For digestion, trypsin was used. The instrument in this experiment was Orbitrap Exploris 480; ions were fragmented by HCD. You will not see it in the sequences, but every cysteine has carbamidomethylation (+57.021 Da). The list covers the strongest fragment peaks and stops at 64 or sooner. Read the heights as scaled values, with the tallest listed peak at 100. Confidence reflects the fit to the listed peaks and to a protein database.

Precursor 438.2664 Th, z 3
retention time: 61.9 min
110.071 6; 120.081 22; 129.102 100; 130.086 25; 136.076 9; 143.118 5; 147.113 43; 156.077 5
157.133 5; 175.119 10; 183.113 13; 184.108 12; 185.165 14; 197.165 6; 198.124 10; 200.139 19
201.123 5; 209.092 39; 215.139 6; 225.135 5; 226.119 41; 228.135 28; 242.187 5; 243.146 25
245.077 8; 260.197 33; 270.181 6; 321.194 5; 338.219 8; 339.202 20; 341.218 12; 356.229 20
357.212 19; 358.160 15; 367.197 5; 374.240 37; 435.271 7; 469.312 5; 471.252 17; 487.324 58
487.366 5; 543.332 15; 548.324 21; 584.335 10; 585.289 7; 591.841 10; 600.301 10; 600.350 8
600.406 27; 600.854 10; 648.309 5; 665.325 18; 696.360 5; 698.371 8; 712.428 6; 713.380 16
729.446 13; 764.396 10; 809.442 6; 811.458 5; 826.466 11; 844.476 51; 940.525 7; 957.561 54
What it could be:
1) INKLDELLNLK (0.99)
Chemical formula: C59H105N15O18 | Monoisotopic mass: 1311.7762 Da | Explained intensity: 70% | Cleavages seen: 10 of 10 | Measured neutral mass: 1311.777 Da | Specificity: one end was not made by the enzyme | Residues the ladder does not order: none
Explained peaks: y1-18 (129.102), y4 (487.324), y8 (957.561), y7 (844.476), y1 (147.113), y3 (374.240), y2 (260.197), b2 (228.135), y5 (600.406), y1-17 (130.086), int NK (243.146), b3 (356.229), b3-17 (339.202), a2 (200.139), y3-17 (357.212), int NKLD (471.252), b6 (713.380), int LDE (358.160), y9^2+ (543.332), y6 (729.446), int LLN (341.218), b7 (826.466), y10-17^2+ (591.841), b5 (584.335), y10^2+ isotope (600.854), b3-18 (338.219), int DE (245.077), y10^2+ (600.350), y8-17 (940.525), y6-17 (712.428), b7-17 (809.442), b6-17 (696.360), y2-18 (242.187), b4 (469.312)